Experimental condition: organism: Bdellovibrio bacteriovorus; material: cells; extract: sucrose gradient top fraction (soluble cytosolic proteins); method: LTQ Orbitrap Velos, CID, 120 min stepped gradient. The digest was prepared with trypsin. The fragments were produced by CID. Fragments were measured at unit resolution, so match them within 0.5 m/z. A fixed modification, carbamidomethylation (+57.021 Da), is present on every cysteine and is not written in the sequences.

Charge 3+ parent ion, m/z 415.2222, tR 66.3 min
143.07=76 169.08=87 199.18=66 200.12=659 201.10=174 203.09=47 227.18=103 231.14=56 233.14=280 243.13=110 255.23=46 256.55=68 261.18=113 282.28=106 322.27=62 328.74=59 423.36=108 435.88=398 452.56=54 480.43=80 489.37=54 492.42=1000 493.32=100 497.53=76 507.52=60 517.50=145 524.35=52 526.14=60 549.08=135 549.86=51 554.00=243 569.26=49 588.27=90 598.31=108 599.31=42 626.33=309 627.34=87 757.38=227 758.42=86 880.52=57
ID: M(+15.99)ILLMGGHVEK - 99%
Modified residues: oxidation on M1
Mass error: -1.3 ppm
Share of listed intensity explained: 49%
Precursor neutral mass: 1242.645 Da
Residues the ladder does not order: G7-K11
Interpreted peaks: {"569.26": "y5", "626.33": "y6", "757.38": "y7", "435.88": "y8++", "492.42": "y9++", "328.74": "y9+++", "549.08": "y10++", "261.18": "b2", "243.13": "b2-H2O", "233.14": "a2", "627.34": "y6 M+1", "758.42": "y7 M+1"}